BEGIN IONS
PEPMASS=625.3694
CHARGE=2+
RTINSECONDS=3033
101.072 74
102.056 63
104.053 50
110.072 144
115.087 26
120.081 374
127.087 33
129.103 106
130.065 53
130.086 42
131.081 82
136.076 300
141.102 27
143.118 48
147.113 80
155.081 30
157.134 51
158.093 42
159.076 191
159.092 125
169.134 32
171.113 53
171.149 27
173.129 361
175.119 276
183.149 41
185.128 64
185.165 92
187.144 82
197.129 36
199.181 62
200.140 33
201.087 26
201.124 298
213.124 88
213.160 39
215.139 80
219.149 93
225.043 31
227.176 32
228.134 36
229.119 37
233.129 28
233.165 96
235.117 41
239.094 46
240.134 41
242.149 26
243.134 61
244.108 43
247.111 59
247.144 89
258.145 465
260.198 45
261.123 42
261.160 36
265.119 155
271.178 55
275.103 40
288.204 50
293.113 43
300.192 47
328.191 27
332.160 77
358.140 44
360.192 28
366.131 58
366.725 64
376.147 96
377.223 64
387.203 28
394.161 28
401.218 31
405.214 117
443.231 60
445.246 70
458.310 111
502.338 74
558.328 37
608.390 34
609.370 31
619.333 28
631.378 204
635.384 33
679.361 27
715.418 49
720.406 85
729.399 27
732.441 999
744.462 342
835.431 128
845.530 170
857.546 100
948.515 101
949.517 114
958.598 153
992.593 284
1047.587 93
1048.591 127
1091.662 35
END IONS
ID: SAVFIPYALIR
Est. probability: 0.99
Mods: none; Formula: C61H96N14O14; Calculated mass: 1248.7230 Da; Measured neutral mass: 1248.724 Da; Order taken from the database: S1-A2, Y7-L9
Explained peaks: 732.441 is y(6); 258.145 is b(3); 120.081 is imm F; 136.076 is imm Y; 992.593 is y(8); 175.119 is y(1); 159.076 is b(2); 845.530 is y(7); 405.214 is b(4); 131.081 is a(2); 332.160 is PYA internal; 445.246 is IPYA internal; 366.725 is y(6)^2+; 271.178 is y(2)-NH3; 288.204 is y(2); 715.418 is y(6)-NH3; 158.093 is y(1)-NH3; 240.134 is b(3)-H2O; 558.328 is PYALI internal; 1091.662 is y(9); 635.384 is y(5); 387.203 is b(4)-H2O

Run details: The digest was prepared with trypsin. Tandem mass spectra were obtained on Q Exactive.